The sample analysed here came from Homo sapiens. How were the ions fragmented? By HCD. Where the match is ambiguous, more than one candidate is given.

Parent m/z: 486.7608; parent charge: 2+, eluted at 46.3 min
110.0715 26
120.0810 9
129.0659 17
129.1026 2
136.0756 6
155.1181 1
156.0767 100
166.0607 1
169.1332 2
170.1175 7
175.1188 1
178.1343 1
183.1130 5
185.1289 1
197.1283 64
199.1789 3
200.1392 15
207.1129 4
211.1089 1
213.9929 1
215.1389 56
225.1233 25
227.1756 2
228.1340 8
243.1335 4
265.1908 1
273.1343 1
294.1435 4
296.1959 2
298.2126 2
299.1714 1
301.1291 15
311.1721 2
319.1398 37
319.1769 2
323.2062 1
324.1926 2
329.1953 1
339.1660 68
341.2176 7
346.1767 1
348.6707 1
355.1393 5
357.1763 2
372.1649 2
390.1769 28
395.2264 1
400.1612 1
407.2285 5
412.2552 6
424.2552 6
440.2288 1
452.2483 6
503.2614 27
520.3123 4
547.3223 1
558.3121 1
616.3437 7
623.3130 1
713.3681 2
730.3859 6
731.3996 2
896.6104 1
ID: EINLLAYH, probability 99%
PTMs: none | Monoisotopic mass: 971.5076 Da | Mass error: -0.6 ppm | Intensity explained: 73% | Organism: Homo sapiens
Interpreted peaks: 156.0767: y1, 339.1660: b3-18, 215.1389: a2, 319.1398: y2, 390.1769: y3, 503.2614: y4, 110.0715: Imm-H, 225.1233: b2-18, 200.1392: internal-IN-28, 301.1291: y2-18, 228.1340: internal-IN, 341.2176: internal-INL, 616.3437: y5, 136.0756: Imm-Y, 452.2483: b4-18, 730.3859: y6, 412.2552: internal-NLLA, 243.1335: b2, 199.1789: internal-LL-28, 298.2126: internal-LLA, 357.1763: b3, 372.1649: y3-18, 227.1756: internal-LL, 185.1289: internal-LA